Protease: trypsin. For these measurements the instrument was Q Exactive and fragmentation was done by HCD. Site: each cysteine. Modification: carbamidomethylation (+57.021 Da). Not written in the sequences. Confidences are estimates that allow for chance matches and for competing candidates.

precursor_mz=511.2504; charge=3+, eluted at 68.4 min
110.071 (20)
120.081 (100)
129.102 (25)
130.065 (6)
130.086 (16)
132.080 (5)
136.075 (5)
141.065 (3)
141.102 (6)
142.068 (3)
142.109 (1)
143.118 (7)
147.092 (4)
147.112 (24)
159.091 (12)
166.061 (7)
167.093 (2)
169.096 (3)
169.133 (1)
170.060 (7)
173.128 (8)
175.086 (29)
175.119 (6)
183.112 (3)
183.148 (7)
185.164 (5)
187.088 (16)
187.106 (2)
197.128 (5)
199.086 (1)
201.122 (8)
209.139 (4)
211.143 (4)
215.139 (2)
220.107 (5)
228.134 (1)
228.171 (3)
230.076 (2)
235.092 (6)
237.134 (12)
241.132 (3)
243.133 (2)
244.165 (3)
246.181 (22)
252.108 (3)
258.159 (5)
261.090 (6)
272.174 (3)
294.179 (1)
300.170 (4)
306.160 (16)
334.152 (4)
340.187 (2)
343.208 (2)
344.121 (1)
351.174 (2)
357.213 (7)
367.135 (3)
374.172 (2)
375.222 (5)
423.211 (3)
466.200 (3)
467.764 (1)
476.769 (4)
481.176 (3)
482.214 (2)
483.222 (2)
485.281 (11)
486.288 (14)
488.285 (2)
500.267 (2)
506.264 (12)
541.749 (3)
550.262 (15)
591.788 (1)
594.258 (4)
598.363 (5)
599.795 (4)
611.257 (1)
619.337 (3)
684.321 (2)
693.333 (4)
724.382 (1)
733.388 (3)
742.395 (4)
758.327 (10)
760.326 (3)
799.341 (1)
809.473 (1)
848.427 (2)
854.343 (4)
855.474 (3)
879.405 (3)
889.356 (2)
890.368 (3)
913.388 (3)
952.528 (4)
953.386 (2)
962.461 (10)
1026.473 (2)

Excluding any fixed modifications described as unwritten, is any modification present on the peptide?
No modification to report.

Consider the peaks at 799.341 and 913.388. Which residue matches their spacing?
The spacing comes out at 114.047. That corresponds to asparagine (N), residue mass 114.043.

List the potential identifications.
FWVHNDNLMEVK (confidence 0.99)

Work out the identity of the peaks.
imm. H	110.07
imm. F	120.08
y1-H2O	129.10
y1-NH3	130.09
y1	147.11
imm. W	159.09
internal VH-CO	209.14
internal NL	228.13
y2-H2O	228.17
internal ND	230.08
internal VH	237.13
y2	246.18
internal HN	252.11
internal ME	261.09
a2	306.16
b2	334.15
internal NDN	344.12
internal VHN	351.17
y3-H2O	357.21
internal HND	367.14
internal LME	374.17
y3	375.22
internal WVH	423.21
internal VHND	466.20
internal HNDN	481.18
y4	506.26
y9-NH3^2	541.75
y9^2	550.26
y10^2	599.80
y5	619.34
b5	684.32
y6	733.39
b6	799.34
y7	848.43
b7	913.39
y8	962.46
b8	1026.47

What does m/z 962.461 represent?
m/z 962.461 represents y8, namely the last 8 residues (NDNLMEVK), charge 1+.